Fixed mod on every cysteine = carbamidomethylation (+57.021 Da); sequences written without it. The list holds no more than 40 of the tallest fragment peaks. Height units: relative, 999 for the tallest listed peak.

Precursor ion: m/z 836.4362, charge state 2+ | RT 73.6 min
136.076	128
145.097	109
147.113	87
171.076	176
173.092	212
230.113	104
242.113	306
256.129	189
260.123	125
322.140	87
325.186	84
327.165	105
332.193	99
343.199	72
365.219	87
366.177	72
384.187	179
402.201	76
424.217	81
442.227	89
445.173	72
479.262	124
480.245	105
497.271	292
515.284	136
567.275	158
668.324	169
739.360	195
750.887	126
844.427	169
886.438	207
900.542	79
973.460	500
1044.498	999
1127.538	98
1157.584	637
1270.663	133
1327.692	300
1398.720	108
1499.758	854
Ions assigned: 147.113 = y1, 365.219 = y3, 480.245 = y4, 567.275 = y5, 668.324 = y6, 739.360 = y7, 886.438 = y8, 973.460 = y9, 1044.498 = y10, 1157.584 = y11, 1270.663 = y12, 1327.692 = y13, 1398.720 = y14, 1499.758 = y15, 173.092 = b2, 402.201 = b5, 515.284 = b6, 256.129 = b3-H2O, 327.165 = b4-H2O, 384.187 = b5-H2O, 497.271 = b6-H2O, 145.097 = a2, 230.113 = int. TAG, 242.113 = int. ATS-H2O, 260.123 = int. ATS, 343.199 = int. TAGL
Suggested sequence: TATAGLIASFATSDFAK [0.99]
Chemical formula: C75H118N18O25 | Protein: Signal recognition particle subunit SRP72 (SMACR_07024, A0A8S9A1F2) | Observed mass: 1670.858 Da | Order taken from the database: T1-A2, F15-A16

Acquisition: organism=Sordaria macrospora. Recorded for this sample: strain: R19027 (wild type); genotype: wild type; genome: PRJNA391581; material: mycelium; time: 7 days; medium: BMM liquid medium; method: trypsin digestion, pH 8. Protein cleavage by trypsin.